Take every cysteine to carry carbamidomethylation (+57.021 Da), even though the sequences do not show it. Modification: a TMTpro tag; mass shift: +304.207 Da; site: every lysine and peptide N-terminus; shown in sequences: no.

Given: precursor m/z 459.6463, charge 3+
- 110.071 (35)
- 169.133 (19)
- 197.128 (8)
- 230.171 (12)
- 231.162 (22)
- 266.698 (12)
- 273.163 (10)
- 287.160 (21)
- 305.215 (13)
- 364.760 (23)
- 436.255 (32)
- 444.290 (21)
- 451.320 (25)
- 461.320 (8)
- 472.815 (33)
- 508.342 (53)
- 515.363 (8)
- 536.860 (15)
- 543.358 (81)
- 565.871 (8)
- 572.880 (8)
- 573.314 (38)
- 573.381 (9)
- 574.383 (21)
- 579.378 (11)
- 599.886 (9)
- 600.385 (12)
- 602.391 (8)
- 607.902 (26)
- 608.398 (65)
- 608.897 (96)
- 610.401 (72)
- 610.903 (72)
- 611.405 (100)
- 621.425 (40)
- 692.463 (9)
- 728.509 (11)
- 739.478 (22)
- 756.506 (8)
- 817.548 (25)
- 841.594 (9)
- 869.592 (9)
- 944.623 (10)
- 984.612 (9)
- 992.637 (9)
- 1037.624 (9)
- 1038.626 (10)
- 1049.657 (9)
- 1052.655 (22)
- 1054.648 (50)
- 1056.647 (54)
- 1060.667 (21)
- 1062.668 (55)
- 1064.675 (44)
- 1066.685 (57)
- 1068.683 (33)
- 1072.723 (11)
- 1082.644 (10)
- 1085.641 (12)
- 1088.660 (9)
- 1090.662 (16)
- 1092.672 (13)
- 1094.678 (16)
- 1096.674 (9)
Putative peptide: RVPVLGK (almost certain)
Modified residues: only the fixed ones; Formula: C51[13C]14H115N13[15N]4O14; Cleavages seen: 5 of 6; Species: Homo sapiens; Precursor neutral mass: 1375.917 Da
Marked peaks:
543.358 b2-NH3
508.342 y2
621.425 y3
451.320 y1
817.548 y5
739.478 b4-NH3
231.162 b1 2+
305.215 cleaved tag
728.509 a4
841.594 a5
869.592 b5
461.320 b1
756.506 b4

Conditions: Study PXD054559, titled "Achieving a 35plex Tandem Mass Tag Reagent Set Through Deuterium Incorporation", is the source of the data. The specimen is from Homo sapiens. The sample was digested using trypsin. Peptide fragmentation: HCD.